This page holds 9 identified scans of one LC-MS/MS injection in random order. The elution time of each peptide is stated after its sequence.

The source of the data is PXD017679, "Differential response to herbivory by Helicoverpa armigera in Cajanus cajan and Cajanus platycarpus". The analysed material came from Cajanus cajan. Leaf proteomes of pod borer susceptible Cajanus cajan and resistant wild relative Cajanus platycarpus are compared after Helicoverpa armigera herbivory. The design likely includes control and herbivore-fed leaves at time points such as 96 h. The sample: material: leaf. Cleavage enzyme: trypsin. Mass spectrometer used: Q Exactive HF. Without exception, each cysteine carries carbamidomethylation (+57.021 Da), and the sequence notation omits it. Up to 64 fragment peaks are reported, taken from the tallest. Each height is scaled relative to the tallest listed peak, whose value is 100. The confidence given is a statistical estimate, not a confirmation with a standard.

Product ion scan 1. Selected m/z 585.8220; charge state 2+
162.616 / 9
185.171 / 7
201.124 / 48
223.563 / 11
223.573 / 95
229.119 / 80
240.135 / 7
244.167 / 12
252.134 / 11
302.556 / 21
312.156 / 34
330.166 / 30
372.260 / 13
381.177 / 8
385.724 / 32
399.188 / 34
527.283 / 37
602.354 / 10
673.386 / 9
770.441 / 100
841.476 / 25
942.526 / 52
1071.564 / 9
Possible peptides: {"VETAPATEKPK": "99%"}
Peak identities: 770.441 [y(7)], 229.119 [b(2)], 942.526 [y(9)], 201.124 [a(2)], 527.283 [y(10)-H2O²⁺], 312.156 [b(3)-H2O], 399.188 [internal-ETAP], 385.724 [y(7)²⁺], 330.166 [b(3)], 841.476 [y(8)], 372.260 [y(3)], 244.167 [y(2)], 602.354 [y(5)], 1071.564 [y(10)], 673.386 [y(6)], 240.135 [internal-APA]
RT (min): 19.7

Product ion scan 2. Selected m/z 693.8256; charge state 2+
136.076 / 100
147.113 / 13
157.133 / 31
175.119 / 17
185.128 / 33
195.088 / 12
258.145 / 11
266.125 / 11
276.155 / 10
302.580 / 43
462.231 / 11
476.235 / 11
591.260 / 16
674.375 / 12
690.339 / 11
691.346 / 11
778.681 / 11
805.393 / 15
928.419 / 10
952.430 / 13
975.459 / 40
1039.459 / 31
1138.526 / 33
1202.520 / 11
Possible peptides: {"IAYSM[Oxidation]ITDAEEK": "99%"}
Peak identities: 136.076 [immonium Y], 975.459 [y(9)-CH4SO], 1138.526 [y(10)-CH4SO], 185.128 [b(2)], 1039.459 [y(9)], 157.133 [a(2)], 591.260 [y(5)], 805.393 [y(7)], 147.113 [y(1)], 952.430 [y(8)], 1202.520 [y(10)], 476.235 [y(4)], 258.145 [y(2)-H2O], 276.155 [y(2)]
RT (min): 49.0

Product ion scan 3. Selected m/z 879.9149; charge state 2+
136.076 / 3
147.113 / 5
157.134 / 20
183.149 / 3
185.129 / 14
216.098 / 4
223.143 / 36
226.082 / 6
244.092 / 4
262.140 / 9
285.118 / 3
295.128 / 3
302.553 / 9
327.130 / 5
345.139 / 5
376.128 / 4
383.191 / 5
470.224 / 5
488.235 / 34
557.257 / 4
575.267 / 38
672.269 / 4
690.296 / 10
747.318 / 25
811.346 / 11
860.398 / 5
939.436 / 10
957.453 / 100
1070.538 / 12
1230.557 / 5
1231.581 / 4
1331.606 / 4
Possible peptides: {"ALENTCIPIGDSPEDK": "99%"}
Peak identities: 957.453 [y(9)], 575.267 [y(5)], 488.235 [y(4)], 747.318 [y(7)], 157.134 [a(2)], 185.129 [b(2)], 1070.538 [y(10)], 939.436 [y(9)-H2O], 690.296 [y(6)], 262.140 [y(2)], 226.082 [internal-EN-H2O], 470.224 [y(4)-H2O], 327.130 [internal-ENT-H2O], 147.113 [y(1)], 1230.557 [y(11)], 383.191 [internal-PIGD], 860.398 [y(8)], 345.139 [internal-ENT], 672.269 [b(6)-NH3], 1331.606 [y(12)], 376.128 [internal-NTC], 244.092 [internal-EN], 557.257 [y(5)-H2O], 216.098 [internal-NT]
RT (min): 61.0

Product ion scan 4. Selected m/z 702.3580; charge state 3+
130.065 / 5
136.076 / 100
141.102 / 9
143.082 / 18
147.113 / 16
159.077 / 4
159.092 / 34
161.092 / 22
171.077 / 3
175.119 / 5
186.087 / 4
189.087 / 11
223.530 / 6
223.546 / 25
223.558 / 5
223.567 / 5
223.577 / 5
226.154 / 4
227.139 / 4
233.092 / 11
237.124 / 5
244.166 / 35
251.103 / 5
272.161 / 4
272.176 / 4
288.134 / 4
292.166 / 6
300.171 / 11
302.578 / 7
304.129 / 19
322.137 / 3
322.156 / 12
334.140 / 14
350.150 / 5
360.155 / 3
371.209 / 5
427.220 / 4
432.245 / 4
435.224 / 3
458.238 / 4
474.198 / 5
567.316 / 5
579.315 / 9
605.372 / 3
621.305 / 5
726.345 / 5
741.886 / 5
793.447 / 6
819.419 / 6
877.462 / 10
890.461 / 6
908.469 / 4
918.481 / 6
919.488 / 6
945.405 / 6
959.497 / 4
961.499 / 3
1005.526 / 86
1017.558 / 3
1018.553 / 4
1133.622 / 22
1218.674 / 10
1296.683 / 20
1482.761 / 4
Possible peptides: {"STYSALWYKPDTLFSTPK": "99%"}
Peak identities: 136.076 [immonium Y], 1005.526 [y(9)], 244.166 [y(2)], 159.092 [immonium W], 161.092 [a(2)], 1133.622 [y(10)], 1296.683 [y(11)], 304.129 [internal-YSA-H2O], 147.113 [y(1)], 334.140 [b(3)-H2O], 322.156 [internal-WY-CO], 189.087 [b(2)], 300.171 [internal-LW], 233.092 [internal-YS-H2O], 877.462 [y(15)²⁺], 579.315 [y(5)], 890.461 [y(8)-H2O], 793.447 [y(7)], 292.166 [internal-YK], 350.150 [internal-WY], 567.316 [y(10)²⁺], 251.103 [internal-YS], 741.886 [y(12)²⁺], 371.209 [internal-ALW], 908.469 [y(8)], 1482.761 [y(12)], 272.176 [internal-LW-CO], 458.238 [internal-SALW], 432.245 [y(4)], 159.077 [internal-SA], 272.161 [internal-SAL], 427.220 [internal-PDTL], 226.154 [y(2)-H2O], 227.139 [y(2)-NH3], 171.077 [b(2)-H2O], 322.137 [internal-YSA], 435.224 [internal-YSAL]
RT (min): 88.9

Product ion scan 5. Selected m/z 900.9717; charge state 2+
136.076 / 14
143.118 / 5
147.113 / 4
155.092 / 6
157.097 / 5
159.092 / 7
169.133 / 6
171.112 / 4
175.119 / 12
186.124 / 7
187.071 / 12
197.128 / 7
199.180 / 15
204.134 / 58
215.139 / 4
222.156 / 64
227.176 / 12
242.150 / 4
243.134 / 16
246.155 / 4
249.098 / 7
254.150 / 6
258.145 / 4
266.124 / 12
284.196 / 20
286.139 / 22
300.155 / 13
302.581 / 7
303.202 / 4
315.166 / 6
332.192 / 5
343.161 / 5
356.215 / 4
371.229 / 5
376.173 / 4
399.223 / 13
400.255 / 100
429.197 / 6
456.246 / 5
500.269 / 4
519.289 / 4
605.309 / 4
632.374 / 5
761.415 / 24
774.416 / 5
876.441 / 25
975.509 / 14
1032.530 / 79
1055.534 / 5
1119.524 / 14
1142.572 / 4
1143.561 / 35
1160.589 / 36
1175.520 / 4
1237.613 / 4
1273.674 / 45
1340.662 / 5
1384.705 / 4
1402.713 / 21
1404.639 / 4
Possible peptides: {"VGELELQGVDELSSVAR": "99%"}
Peak identities: 1032.530 [y(10)], 1273.674 [y(12)], 1160.589 [y(11)], 1143.561 [y(11)-NH3], 876.441 [y(8)], 761.415 [y(7)], 286.139 [b(3)], 1402.713 [y(13)], 243.134 [internal-EL], 975.509 [y(9)], 300.155 [internal-GEL], 399.223 [b(4)], 175.119 [y(1)], 187.071 [internal-GE], 429.197 [internal-GELE], 632.374 [y(6)], 143.118 [internal-VA-CO], 157.097 [b(2)], 371.229 [a(4)], 1142.572 [y(11)-H2O], 1384.705 [y(13)-H2O], 519.289 [y(5)], 242.150 [internal-LQ], 215.139 [internal-EL-CO], 171.112 [internal-VA], 246.155 [y(2)], 258.145 [a(3)], 356.215 [internal-LEL]
RT (min): 86.2

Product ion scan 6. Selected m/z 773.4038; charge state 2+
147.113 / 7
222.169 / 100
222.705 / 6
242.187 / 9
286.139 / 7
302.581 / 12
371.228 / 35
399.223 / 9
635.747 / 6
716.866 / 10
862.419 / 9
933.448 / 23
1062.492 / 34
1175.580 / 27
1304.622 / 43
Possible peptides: {"IKEIEAEQEETVK": "99%"}
Peak identities: 1304.622 [y(11)], 371.228 [b(3)], 1062.492 [y(9)], 1175.580 [y(10)], 933.448 [y(8)], 716.866 [y(12)²⁺], 242.187 [b(2)], 862.419 [y(7)], 147.113 [y(1)]
RT (min): 36.2

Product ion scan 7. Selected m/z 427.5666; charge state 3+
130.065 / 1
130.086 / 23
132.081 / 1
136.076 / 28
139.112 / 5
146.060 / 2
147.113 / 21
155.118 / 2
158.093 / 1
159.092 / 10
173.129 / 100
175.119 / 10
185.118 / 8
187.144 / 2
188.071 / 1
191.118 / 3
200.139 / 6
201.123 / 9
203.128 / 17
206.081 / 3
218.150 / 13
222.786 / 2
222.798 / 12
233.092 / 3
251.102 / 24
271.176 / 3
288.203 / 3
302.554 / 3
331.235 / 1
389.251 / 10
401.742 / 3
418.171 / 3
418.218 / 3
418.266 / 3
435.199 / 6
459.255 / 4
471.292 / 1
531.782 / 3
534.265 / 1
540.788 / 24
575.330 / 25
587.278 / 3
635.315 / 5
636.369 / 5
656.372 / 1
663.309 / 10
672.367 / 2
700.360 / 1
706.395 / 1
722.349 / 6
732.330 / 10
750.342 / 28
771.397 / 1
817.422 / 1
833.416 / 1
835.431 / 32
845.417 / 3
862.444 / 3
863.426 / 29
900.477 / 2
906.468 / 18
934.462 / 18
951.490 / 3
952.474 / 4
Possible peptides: {"SIYDRVESLAK": "99%"}
Peak identities: 173.129 [a(2)], 835.431 [a(7)], 863.426 [b(7)], 136.076 [immonium Y], 540.788 [y(9)²⁺], 130.086 [y(1)-NH3], 147.113 [y(1)], 218.150 [y(2)], 201.123 [b(2)], 435.199 [internal-YDR], 200.139 [y(2)-H2O], 635.315 [b(5)], 459.255 [y(8)²⁺], 401.742 [y(7)²⁺], 845.417 [b(7)-H2O], 418.266 [y(4)], 531.782 [y(9)-H2O²⁺], 900.477 [y(8)-NH3], 331.235 [y(3)], 534.265 [internal-YDRV]
RT (min): 63.5

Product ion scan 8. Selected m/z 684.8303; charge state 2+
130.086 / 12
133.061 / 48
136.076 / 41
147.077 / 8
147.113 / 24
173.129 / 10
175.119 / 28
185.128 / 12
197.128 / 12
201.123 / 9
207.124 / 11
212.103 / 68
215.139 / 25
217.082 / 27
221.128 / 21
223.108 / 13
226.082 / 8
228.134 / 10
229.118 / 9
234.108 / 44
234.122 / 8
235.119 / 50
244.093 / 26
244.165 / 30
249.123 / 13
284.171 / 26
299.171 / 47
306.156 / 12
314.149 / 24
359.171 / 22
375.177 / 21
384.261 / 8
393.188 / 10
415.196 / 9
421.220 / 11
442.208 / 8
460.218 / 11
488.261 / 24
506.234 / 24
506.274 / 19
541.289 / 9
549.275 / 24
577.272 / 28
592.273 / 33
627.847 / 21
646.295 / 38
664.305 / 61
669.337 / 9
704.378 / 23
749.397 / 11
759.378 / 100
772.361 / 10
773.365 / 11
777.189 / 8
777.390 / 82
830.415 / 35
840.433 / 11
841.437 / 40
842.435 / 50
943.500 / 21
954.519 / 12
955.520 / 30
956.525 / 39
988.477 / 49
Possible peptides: {"AAEPHASIPNFTN": "99%"}
Peak identities: 759.378 [b(8)-H2O], 777.390 [b(8)], 664.305 [b(7)], 988.477 [b(10)], 133.061 [y(1)], 234.108 [y(2)], 646.295 [b(7)-H2O], 592.273 [y(5)], 577.272 [b(6)], 217.082 [y(2)-NH3], 506.234 [b(5)], 549.275 [y(10)²⁺], 359.171 [internal-PNF], 506.274 [internal-PHASI], 306.156 [internal-PHA], 749.397 [a(8)], 460.218 [internal-PNFT], 393.188 [internal-PHAS]
RT (min): 59.6

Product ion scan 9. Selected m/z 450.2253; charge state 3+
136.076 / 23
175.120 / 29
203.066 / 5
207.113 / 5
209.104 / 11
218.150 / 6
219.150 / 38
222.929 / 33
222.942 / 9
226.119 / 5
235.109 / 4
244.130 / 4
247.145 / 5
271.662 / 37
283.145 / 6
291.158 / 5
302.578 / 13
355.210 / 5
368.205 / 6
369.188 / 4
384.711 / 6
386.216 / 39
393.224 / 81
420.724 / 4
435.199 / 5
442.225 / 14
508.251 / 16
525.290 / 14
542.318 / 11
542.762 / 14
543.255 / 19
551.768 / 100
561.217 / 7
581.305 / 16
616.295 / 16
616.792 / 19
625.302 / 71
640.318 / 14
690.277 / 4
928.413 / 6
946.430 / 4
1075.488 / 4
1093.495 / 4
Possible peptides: {"VFSDDKDRPNR": "99%"}
Peak identities: 551.768 [y(9)²⁺], 393.224 [y(6)²⁺], 625.302 [y(10)²⁺], 386.216 [y(3)], 219.150 [a(2)], 271.662 [y(4)²⁺], 175.120 [y(1)], 543.255 [y(9)-NH3²⁺], 616.792 [y(10)-NH3²⁺], 508.251 [y(8)²⁺], 616.295 [y(10)-H2O²⁺], 525.290 [y(4)-NH3], 442.225 [y(7)-NH3²⁺], 542.762 [y(9)-H2O²⁺], 640.318 [y(5)-NH3], 542.318 [y(4)], 368.205 [y(3)-H2O], 384.711 [y(6)-NH3²⁺], 203.066 [internal-SD], 247.145 [b(2)], 207.113 [internal-FS-CO], 235.109 [internal-FS], 244.130 [internal-DK], 946.430 [b(8)-NH3], 369.188 [y(3)-NH3]
RT (min): 20.1